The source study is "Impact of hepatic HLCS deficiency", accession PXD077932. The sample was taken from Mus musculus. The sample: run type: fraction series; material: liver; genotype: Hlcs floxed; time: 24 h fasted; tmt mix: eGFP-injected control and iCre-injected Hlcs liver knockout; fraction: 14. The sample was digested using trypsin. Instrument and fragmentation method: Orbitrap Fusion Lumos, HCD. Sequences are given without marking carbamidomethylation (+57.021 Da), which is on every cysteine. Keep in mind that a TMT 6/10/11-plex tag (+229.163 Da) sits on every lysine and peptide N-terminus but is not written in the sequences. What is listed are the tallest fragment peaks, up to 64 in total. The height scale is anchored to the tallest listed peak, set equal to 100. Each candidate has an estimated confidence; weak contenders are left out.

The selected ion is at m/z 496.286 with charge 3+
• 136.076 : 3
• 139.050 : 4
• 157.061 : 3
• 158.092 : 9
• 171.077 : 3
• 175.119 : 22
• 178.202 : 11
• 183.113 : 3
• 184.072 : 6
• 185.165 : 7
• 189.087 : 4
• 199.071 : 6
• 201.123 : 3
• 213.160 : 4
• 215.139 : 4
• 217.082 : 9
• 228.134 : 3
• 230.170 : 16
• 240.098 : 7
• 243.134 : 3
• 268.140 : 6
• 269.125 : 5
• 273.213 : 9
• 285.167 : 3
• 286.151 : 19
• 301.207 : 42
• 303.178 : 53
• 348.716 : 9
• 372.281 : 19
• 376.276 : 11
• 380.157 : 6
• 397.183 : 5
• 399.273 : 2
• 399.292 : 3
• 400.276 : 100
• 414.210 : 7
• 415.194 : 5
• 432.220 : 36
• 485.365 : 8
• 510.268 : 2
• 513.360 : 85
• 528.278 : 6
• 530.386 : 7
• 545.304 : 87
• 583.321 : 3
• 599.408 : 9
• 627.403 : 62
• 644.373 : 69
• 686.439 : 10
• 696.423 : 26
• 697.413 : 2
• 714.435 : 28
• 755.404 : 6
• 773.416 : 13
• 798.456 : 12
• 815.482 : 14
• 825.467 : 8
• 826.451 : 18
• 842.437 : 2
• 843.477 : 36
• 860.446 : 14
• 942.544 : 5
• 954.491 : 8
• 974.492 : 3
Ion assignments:
y1-NH3	158.092
y1	175.119
internal-VL-CO	185.165
internal-SE-CO	189.087
internal-SE-H2O	199.071
internal-VL	213.160
internal-LE-CO	215.139
internal-SE	217.082
internal-LN	228.134
tag ion	230.170
internal-LE	243.134
a1	273.213
y2-H2O	285.167
y2-NH3	286.151
b1	301.207
y2	303.178
a2	372.281
b2	400.276
y3-H2O	414.210
y3-NH3	415.194
y3	432.220
a3	485.365
b3	513.360
y4-NH3	528.278
y4	545.304
a4	599.408
b4	627.403
y5	644.373
a5	686.439
b5-H2O	696.423
b5-NH3	697.413
b5	714.435
y6-H2O	755.404
y6	773.416
a6	815.482
b6-H2O	825.467
b6-NH3	826.451
y7-H2O	842.437
b6	843.477
y7	860.446
b7	942.544
y8	974.492
Top hit: AVLNSEVLEQR
Estimated confidence: very high, 99%
Runners-up: none
Molecular formula: C61[13C]4H112N17[15N]O21 | Protein match: Shootin-1 (Shtn1, Q8K2Q9) | Observed mass: 1485.836 Da | Residues the ladder does not order: none